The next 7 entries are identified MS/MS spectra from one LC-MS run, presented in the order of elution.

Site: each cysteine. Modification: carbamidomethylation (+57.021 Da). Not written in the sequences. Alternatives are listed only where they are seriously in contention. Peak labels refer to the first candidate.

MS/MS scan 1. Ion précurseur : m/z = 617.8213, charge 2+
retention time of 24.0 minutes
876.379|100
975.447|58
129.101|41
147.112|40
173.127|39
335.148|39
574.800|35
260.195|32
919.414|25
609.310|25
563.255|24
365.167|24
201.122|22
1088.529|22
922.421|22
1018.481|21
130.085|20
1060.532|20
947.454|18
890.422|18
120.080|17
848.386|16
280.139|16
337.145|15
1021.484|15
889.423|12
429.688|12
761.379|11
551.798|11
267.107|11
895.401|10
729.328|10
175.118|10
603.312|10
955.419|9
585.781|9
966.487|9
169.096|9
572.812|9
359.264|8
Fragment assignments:
  147.112 y1
  260.195 y2
  359.264 y3
  563.255 b4
  876.379 b7
  975.447 b8
  1088.529 b9
  129.101 y1-H2O
  130.085 y1-NH3
  1060.532 y9-H2O
  729.328 b6-H2O
  365.167 b6-H2O 2+
  429.688 b7-H2O 2+
  848.386 a7
  947.454 a8
  609.310 precursor-NH3 2+
Leading candidate: RYENPSEVLK - good
Protein: Heavy metal efflux pump, CzcA family (Fjoh_4482, A5FBD3)

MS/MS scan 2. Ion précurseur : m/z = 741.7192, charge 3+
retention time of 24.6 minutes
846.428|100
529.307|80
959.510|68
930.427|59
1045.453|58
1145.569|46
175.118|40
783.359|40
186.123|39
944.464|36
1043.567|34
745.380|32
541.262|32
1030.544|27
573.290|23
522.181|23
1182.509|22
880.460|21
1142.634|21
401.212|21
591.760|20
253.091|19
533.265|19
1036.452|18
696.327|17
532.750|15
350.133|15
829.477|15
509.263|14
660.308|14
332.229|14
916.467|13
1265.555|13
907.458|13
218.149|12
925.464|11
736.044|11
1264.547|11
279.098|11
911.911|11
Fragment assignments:
  332.229 y3
  829.477 y8
  1043.567 y10
  1142.634 y11
  660.308 b5
  944.464 b8
  541.262 b9 2+
  880.460 b8-CH4SO
  532.750 b9-NH3 2+
  916.467 a8
  736.044 precursor-NH3 3+
Leading candidate: QIM(+15.99)RDNGIHVVDSPAEIGKK - good
Protein: Succinate--CoA ligase [ADP-forming] subunit alpha (sucD, A5FFV4)
Likely interfering peptide: LTGKHETASIHDFSYGVSDR (3+, m/z 740.69): y1 175.118, y5 533.265, y6 696.327, y7 783.359, b9 925.464, y8 930.427, y9 1045.453, y10 1182.509

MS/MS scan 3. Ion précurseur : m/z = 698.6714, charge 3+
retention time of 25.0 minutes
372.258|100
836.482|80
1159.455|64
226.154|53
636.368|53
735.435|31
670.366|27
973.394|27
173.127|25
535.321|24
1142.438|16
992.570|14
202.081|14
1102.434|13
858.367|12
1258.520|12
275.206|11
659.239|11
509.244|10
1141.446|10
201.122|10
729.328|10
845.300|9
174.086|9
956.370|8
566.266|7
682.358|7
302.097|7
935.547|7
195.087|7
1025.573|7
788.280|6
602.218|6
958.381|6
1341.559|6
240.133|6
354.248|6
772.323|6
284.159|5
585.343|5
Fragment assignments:
  275.206 y2
  372.258 y3
  535.321 y4
  636.368 y5
  735.435 y6
  836.482 y7
  935.547 y8
  992.570 y9
  202.081 b2
  509.244 b5
  566.266 b6
  729.328 b7
  858.367 b8
  973.394 b9
  1102.434 b10
  1159.455 b11
  1258.520 b12
  354.248 y3-H2O
  956.370 b9-NH3
  1141.446 b11-H2O
  1142.438 b11-NH3
  1341.559 b13-H2O
  174.086 a2
  173.127 int SI-CO
  195.087 int GH
  201.122 int SI
  226.154 int PK
  302.097 int DEG
Leading candidate: NSIGHGYEDEGVTVTYPKK - firm
Protein: Peptidase family M1, membrane alanine aminopeptidase (Fjoh_1191, A5FKP8)

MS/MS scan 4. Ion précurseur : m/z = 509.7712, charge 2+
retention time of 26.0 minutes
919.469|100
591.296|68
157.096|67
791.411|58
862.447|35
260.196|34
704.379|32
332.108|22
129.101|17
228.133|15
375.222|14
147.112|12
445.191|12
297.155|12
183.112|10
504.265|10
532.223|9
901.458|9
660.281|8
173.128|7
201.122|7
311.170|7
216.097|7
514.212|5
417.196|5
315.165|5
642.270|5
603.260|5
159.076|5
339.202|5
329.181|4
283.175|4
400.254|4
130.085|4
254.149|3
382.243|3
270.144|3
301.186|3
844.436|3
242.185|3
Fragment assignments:
  147.112 y1
  260.196 y2
  375.222 y3
  504.265 y4
  591.296 y5
  704.379 y6
  791.411 y7
  862.447 y8
  919.469 y9
  157.096 b2
  228.133 b3
  315.165 b4
  130.085 y1-NH3
  242.185 y2-H2O
  844.436 y8-H2O
  901.458 y9-H2O
  297.155 b4-H2O
  129.101 a2
  159.076 int AS
  173.128 int SI-CO
  183.112 int SI-H2O
  201.122 int SI
  216.097 int GAS
  329.181 int GASI
  332.108 int SED
  417.196 int SISE
  445.191 int ISED
Leading candidate: VGASISEDIK - firm
Protein: Multifunctional fusion protein (secDF, A5FHP4)

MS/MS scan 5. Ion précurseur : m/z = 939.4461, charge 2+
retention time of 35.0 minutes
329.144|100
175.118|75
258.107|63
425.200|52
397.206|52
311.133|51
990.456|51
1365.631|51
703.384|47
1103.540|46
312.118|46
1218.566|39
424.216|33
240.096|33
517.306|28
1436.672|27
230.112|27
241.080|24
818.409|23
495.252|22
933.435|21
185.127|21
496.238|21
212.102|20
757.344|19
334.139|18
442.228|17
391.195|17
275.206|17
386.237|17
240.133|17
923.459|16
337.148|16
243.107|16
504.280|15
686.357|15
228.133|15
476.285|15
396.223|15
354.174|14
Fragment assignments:
  275.206 y2
  517.306 y4
  703.384 y5
  818.409 y6
  933.435 y7
  990.456 y8
  1103.540 y9
  1218.566 y10
  1365.631 y11
  1436.672 y12
  258.107 b2
  329.144 b3
  442.228 b4
  386.237 y3-NH3
  686.357 y5-NH3
  240.096 b2-H2O
  241.080 b2-NH3
  311.133 b3-H2O
  312.118 b3-NH3
  424.216 b4-H2O
  425.200 b4-NH3
  495.252 b5-H2O
  496.238 b5-NH3
  757.344 b7-H2O
  230.112 a2
  185.127 int AL
  243.107 int NQ
  334.139 int AFD
Leading candidate: QEALAFDLGDDWNQKK - firm
Protein: Uncharacterized protein (Fjoh_1125, A5FKW7)

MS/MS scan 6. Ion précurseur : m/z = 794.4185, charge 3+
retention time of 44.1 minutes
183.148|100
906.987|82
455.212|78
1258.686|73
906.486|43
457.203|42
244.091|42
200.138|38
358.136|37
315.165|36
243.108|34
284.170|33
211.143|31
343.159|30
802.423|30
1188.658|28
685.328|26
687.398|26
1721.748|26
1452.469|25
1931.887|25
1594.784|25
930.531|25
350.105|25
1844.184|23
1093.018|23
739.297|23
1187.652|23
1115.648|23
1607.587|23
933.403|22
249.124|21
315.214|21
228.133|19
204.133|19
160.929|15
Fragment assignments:
  204.133 y2
  687.398 y6
  802.423 y7
  930.531 y8
  1187.652 y11
  1258.686 y12
  906.486 y17 2+
  343.159 b3
  457.203 b4
  315.165 a3
  228.133 int VAG
  455.212 int PIED
  906.987 y17 2+ 13C
  1188.658 y11 13C
Leading candidate: VDQNIPIEDVAGTVKDLIQEGK - good
Protein: Aldo/keto reductase (Fjoh_0168, A5FNK4)

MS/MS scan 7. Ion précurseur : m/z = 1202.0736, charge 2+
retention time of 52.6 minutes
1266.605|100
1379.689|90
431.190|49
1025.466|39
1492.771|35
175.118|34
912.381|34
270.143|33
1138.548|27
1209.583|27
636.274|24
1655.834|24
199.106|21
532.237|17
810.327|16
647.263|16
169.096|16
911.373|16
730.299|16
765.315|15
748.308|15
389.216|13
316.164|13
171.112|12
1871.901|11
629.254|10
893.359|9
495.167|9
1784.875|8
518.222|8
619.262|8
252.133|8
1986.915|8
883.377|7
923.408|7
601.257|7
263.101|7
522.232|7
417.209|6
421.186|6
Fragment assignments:
  175.118 y1
  421.186 y3
  522.232 y4
  636.274 y5
  765.315 y6
  912.381 y7
  1025.466 y8
  1138.548 y9
  1209.583 y10
  1266.605 y11
  1379.689 y12
  1492.771 y13
  1655.834 y14
  1784.875 y15
  1871.901 y16
  199.106 b2
  270.143 b3
  417.209 b4
  532.237 b5
  619.262 b6
  748.308 b7
  911.373 b8
  252.133 b3-H2O
  601.257 b6-H2O
  730.299 b7-H2O
  893.359 b8-H2O
  171.112 a2
  389.216 a4
  883.377 a8
  169.096 int PA
  263.101 int FD
  316.164 int PAF
  431.190 int PAFD
  495.167 int DSEY
  518.222 int PAFDS
  647.263 int PAFDSE
Leading candidate: TPAFDSEYILGAILFENTMDR - firm
Protein: Fructose-bisphosphate aldolase class 1 (fda, A5FLD7)

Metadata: Sample organism: Flavobacterium johnsoniae UW101. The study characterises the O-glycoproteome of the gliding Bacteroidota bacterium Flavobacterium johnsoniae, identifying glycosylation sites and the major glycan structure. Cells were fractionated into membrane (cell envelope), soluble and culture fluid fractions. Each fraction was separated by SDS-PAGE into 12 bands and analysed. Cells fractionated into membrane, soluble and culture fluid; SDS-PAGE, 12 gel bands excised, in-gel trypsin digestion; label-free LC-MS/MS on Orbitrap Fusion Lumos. Sample details: strain: UW101; material: soluble fraction; extract: SDS-PAGE gel bands, trypsin digest. Protease: trypsin. Data were collected on Orbitrap Fusion Lumos.